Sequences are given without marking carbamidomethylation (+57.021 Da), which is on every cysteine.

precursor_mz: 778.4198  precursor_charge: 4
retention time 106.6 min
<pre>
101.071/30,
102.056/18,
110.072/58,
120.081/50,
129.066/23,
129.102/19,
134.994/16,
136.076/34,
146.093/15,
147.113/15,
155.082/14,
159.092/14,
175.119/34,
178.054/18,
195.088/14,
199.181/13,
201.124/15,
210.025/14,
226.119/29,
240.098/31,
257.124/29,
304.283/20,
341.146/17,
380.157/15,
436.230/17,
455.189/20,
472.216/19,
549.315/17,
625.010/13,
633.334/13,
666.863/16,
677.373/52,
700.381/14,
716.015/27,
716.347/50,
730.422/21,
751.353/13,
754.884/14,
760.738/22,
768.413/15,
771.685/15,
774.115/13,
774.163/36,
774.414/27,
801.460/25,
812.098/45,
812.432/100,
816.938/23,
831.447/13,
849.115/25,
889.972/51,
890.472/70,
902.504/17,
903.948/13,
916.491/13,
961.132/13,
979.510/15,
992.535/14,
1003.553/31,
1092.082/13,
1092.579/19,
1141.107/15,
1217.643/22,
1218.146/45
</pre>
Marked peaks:
175.119	y(1) +R
889.972	y(15)++
1092.082	y(19)++
760.738	y(20)+++ +P
1217.643	y(22)++ +PG
812.098	y(22)+++
195.088	b(2) +HG
436.230	b(5) +GLA
549.315	b(6) +L
677.373	b(7) +Q
831.447	b(9) +PG
666.863	b(14)++
979.510	b(19)++
774.163	prec-NH3++++
101.071	imm(Q)
102.056	imm(E)
110.072	imm(H)
120.081	imm(F)
774.414	prec-NH3++++ M+1
812.432	y(22)+++ M+1
890.472	y(15)++ M+1
1092.579	y(19)++ M+1
1218.146	y(22)++ M+1
Best candidate: HGGLALQPGPPGLHPFPFHPSLGPLERER (confidence 0.90)
Modifications: none; Molecular formula: C144H216N42O36; Neutral mass: 3109.650 Da; Order not shown by the fragments: H1-G2, G3-A5, P8-G9, P11-H14, P15-H19, P20-E28

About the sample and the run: organism=Homo sapiens. Sample details: strain: U2OS; material: cells; method: Q Exactive HF. The sample was digested using trypsin. The spectra were recorded with HCD fragmentation.